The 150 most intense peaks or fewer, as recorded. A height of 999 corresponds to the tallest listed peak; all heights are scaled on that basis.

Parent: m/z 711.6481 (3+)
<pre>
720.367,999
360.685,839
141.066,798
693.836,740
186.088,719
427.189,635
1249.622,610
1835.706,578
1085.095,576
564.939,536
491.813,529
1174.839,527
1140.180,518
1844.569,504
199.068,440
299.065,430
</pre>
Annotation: y6+ at 720.367, y6++ at 360.685, y11+ at 1249.622, y12++ at 693.836, b2+ at 186.088
Leading candidate: ANDETSEHSDVIDSRENSK 0.60

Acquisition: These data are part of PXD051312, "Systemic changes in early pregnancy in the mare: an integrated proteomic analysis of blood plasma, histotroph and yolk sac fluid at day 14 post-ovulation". Sample organism: Equus caballus. Plasma lysed in Na2CO3 with inhibitors, sonicated, urea/thiourea denatured, reduced (DTT), alkylated (iodoacetamide), Lys-C/trypsin digested, lipids precipitated with formic acid, desalted; processed in batches of 12; LC-MS/MS on Orbitrap (Exactive Plus / Exploris 480). The protease here was trypsin. Note that fragmentation was by HCD.